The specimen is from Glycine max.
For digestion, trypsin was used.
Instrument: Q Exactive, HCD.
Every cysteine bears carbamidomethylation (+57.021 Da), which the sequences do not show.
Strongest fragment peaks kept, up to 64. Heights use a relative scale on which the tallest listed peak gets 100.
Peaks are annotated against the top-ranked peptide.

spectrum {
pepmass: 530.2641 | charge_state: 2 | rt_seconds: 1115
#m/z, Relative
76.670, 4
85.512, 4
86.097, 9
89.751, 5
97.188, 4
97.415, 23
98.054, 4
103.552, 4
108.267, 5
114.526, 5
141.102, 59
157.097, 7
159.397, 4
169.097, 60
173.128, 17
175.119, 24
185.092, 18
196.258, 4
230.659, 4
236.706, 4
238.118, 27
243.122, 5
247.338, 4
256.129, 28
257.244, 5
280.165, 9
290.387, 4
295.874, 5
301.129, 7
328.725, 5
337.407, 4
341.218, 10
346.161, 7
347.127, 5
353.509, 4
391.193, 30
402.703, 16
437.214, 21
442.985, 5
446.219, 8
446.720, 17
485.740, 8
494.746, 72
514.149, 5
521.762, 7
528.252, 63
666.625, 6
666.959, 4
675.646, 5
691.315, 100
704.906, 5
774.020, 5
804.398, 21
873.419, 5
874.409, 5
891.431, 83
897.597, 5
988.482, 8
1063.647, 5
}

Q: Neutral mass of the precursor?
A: Evaluating 2 × (m/z − 1.00728) gives 1058.514 Da.

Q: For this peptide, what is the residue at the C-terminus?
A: Arginine (R).

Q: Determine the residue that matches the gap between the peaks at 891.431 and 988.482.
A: It works out to 97.051, which fits proline (P) (residue mass 97.053).

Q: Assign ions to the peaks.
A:
mz,ion
86.097,immonium L/I
141.102,a2+
157.097,int(PS-CO)
169.097,b2+
175.119,y1+
185.092,int(PS)
238.118,b3-H2O+
256.129,b3+
301.129,int(YH)
346.161,y5++
391.193,y3+
402.703,y6++
437.214,y7-H2O++
446.219,y7++
485.740,y8-H2O++
494.746,y8++
528.252,y4+
691.315,y5+
804.398,y6+
873.419,y7-H2O+
874.409,y7-NH3+
891.431,y7+
988.482,y8+

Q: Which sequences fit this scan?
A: APSIYHSER
Est. probability: 0.99

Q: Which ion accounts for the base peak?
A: That's y5+ at m/z 691.315, in other words the last 5 residues (YHSER), charge 1+.

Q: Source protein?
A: Oleosin (P89, I1N747), residues 41 to 49.

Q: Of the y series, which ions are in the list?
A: y1, y3, y4, y5, y6, y7 and y8.